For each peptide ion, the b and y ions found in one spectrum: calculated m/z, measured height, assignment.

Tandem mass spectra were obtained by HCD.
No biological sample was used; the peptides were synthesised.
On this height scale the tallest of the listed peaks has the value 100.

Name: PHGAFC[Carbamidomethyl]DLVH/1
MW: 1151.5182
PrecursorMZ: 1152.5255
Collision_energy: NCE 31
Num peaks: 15
156.077 18 y1
235.119 30 b2
255.145 9 y2
292.140 6 b3
363.178 18 b4
510.246 20 b5
643.287 13 y5
670.277 18 b6
785.304 53 b7
790.355 11 y6
861.392 7 y7
898.388 90 b8
918.414 40 y8
997.456 100 b9
1055.473 20 y9

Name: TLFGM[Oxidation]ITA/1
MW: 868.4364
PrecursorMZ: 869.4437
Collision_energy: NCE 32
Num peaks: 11
191.103 9 y2
215.139 86 b2
304.187 21 y3
362.207 12 b3
419.229 51 b4
451.222 18 y4
508.244 6 y5
566.264 100 b5
655.312 6 y6
679.348 24 b6
780.396 8 b7

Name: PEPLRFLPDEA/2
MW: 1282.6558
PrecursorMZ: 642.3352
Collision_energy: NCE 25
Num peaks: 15
219.098 5 y2
227.103 100 b2
427.250 5 b7^2
431.177 75 y4
475.777 8 b8^2
529.287 48 y9^2
533.290 15 b9^2
544.261 2 y5
593.341 5 b5
597.811 35 b10^2
740.409 2 b6
853.493 50 b7
1057.568 85 y9
1065.573 5 b9
1186.610 5 y10

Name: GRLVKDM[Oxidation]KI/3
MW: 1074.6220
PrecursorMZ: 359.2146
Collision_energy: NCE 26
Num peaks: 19
132.102 26 y1
214.130 26 b2
260.197 19 y2
261.633 2 y4^2
277.692 2 b5^2
325.681 6 y5^2
327.214 57 b3
335.206 57 b6^2
375.215 2 y6^2
407.232 24 y3
408.723 11 b7^2
426.282 100 b4
431.757 9 y7^2
472.771 81 b8^2
522.259 31 y4
554.377 20 b5
650.354 13 y5
669.404 37 b6
816.440 6 b7

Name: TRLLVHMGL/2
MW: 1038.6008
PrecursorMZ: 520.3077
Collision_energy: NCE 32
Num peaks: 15
132.102 3 y1
189.123 9 y2
258.156 3 b2
320.164 12 y3
360.729 100 b6^2
371.240 2 b3
426.250 16 b7^2
454.760 25 b8^2
457.223 12 y4
484.324 11 b4
556.291 2 y5
583.393 89 b5
720.452 51 b6
782.459 2 y7
851.492 1 b7

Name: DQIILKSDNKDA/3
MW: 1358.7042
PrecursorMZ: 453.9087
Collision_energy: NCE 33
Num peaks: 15
205.082 15 y2
244.093 100 b2
325.143 1 y6^2
333.177 8 y3
357.177 10 b3
389.190 34 y7^2
445.733 42 y8^2
447.220 14 y4
502.275 29 y9^2
558.817 12 y10^2
562.247 4 y5
649.279 25 y6
777.374 22 y7
890.458 16 y8
1003.542 2 y9

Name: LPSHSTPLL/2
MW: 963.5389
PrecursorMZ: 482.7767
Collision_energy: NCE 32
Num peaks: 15
132.102 100 y1
211.144 37 b2
245.186 9 y2
312.161 11 b6^2
342.239 20 y3
360.687 26 b7^2
417.229 9 b8^2
426.235 5 y8^2
435.235 19 b4
522.267 10 b5
623.315 62 b6
720.367 27 b7
754.409 5 y7
833.452 42 b8
851.462 11 y8

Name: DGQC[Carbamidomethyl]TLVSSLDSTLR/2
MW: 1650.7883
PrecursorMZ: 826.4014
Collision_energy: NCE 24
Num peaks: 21
173.056 2 b2
175.119 3 y1
288.203 2 y2
301.114 12 b3
389.251 2 y3
461.145 11 b4
476.283 7 y4
562.193 8 b5
591.310 12 y5
675.277 18 b6
676.348 5 y12^2
704.394 24 y6
740.377 3 y13^2
774.345 17 b7
791.426 25 y7
861.377 5 b8
878.458 100 y8
977.526 63 y9
1090.610 27 y10
1191.658 22 y11
1351.689 15 y12

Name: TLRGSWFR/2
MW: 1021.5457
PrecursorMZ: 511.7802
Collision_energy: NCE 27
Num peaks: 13
175.119 100 y1
215.139 28 b2
322.187 6 y2
351.190 5 b6^2
371.240 29 b3
404.714 17 y6^2
461.256 15 y7^2
508.267 8 y3
515.294 9 b5
595.299 10 y4
652.320 90 y5
701.373 52 b6
848.441 88 b7

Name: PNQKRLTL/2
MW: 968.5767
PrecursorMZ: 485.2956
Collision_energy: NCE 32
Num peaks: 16
132.102 7 y1
212.103 40 b2
233.150 11 y2
312.682 4 b5^2
340.162 11 b3
369.224 5 b6^2
379.748 5 y6^2
419.748 30 b7^2
436.769 48 y7^2
502.335 19 y4
624.358 6 b5
630.430 38 y5
737.442 3 b6
758.488 74 y6
838.489 6 b7
872.531 100 y7

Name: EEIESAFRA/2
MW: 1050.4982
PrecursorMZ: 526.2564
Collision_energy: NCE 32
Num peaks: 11
232.634 2 y4^2
246.156 7 y2
259.092 34 b2
372.177 3 b3
393.224 16 y3
397.214 2 y7^2
464.262 24 y4
551.294 98 y5
680.336 100 y6
793.420 51 y7
922.463 3 y8